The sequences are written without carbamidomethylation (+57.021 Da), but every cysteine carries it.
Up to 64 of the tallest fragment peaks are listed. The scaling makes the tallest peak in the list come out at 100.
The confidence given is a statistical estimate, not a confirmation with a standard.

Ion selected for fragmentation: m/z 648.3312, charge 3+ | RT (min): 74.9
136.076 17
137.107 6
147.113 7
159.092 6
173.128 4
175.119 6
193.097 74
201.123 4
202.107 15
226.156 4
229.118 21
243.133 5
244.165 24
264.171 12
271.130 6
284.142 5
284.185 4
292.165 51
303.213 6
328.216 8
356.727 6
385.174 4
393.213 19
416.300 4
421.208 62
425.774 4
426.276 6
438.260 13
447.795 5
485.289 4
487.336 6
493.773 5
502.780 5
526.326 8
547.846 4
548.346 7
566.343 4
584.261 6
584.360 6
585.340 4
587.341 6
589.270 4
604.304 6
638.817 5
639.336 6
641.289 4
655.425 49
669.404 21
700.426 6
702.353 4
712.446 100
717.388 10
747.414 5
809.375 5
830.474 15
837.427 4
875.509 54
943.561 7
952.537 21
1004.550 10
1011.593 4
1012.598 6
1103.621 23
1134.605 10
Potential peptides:
  [Acetyl]-LDNVSHTPSSYIETLPK (prob. 35%)
  anything else (prob. 65%)
Precursor neutral mass: 1941.972 Da
Peak labels:
136.076: imm. Y
147.113: y1
226.156: y2-H2O
243.133: a2
244.165: y2
271.130: b2
385.174: b3
587.341: y5
700.426: y6
809.375: b7
1134.605: y10

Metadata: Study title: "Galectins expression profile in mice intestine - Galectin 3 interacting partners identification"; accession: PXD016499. The sample was taken from Mus musculus. Conditions of this sample: strain: C57BL/6; material: jejunum enterocytes. The peptides result from digestion with trypsin. Fragmentation technique: HCD.